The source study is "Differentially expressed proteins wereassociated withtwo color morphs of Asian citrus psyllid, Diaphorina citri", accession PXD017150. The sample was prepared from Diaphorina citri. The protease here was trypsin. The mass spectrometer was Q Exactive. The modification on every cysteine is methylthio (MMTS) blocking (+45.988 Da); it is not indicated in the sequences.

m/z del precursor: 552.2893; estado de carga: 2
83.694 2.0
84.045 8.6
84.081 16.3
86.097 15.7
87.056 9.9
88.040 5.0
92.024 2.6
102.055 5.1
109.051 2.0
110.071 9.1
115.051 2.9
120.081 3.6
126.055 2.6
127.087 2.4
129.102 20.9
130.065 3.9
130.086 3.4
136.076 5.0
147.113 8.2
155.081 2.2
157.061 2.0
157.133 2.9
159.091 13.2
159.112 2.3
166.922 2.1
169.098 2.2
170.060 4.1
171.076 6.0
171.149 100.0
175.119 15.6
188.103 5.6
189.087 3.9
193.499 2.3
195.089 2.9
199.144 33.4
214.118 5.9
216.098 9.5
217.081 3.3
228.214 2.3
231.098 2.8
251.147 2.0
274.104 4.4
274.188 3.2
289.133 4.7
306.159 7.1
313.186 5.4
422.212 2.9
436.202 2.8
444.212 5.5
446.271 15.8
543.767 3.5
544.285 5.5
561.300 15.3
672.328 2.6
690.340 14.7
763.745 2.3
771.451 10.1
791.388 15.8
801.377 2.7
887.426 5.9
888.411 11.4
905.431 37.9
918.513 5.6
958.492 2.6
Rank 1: VVNTEDSALR, 99%
Modified residues: none; Formula: C45H78N14O18; Error: +2.0 ppm; Backbone bonds with an ion: 6 of 9; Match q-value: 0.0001; Observed mass: 1102.564 Da
Assignments: 84.045 -> imm(E-H2O), 86.097 -> imm(L/I), 87.056 -> imm(N), 88.040 -> imm(D), 102.055 -> imm(E), 171.149 -> a2, 175.119 -> y1, 188.103 -> internal-NT-CO, 199.144 -> b2, 214.118 -> internal-VN, 216.098 -> internal-NT, 231.098 -> internal-TE, 274.104 -> internal-DSA, 313.186 -> b3, 444.212 -> y8-H2O++, 446.271 -> y4, 561.300 -> y5, 672.328 -> y6-H2O, 690.340 -> y6, 791.388 -> y7, 887.426 -> y8-H2O, 888.411 -> y8-NH3, 905.431 -> y8